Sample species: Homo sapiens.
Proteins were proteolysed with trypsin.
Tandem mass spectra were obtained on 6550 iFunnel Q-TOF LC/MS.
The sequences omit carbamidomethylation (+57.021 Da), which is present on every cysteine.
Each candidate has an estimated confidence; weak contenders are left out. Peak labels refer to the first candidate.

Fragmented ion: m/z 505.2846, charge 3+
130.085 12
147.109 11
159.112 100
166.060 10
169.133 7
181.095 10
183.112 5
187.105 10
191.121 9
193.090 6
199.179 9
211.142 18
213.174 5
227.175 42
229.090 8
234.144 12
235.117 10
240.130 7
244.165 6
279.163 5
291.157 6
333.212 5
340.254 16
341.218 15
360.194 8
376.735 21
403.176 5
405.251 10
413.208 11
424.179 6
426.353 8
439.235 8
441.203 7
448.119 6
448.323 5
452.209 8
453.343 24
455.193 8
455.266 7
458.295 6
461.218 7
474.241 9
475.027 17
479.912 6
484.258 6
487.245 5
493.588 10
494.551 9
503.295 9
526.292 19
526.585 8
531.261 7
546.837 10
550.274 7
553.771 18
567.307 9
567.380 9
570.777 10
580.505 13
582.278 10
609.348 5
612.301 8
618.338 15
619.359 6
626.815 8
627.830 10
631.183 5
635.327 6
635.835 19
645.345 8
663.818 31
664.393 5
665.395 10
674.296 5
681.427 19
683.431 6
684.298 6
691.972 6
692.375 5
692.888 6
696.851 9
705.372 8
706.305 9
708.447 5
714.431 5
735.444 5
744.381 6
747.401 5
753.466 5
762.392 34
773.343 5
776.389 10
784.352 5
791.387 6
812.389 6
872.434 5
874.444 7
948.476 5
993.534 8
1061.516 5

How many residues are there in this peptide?
Residue count: 15.

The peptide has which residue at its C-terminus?
Lysine, symbol K.

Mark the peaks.
130.085 is y1-NH3, 147.109 is y1, 199.179 is a2, 227.175 is b2, 234.144 is y2, 333.212 is y3, 340.254 is b3, 341.218 is int LIN, 453.343 is b4, 474.241 is y10++, 487.245 is y5-H2O, 531.261 is y11++, 567.380 is b5, 618.338 is y6, 635.835 is y13-NH3++, 664.393 is b6-NH3, 681.427 is b6, 692.375 is y14-NH3++, 705.372 is y7, 735.444 is b7-NH3, 744.381 is y8-H2O, 762.392 is y8, 1061.516 is y11

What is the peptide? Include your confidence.
LLLINNAGSLGDVSK
Posterior probability: 90%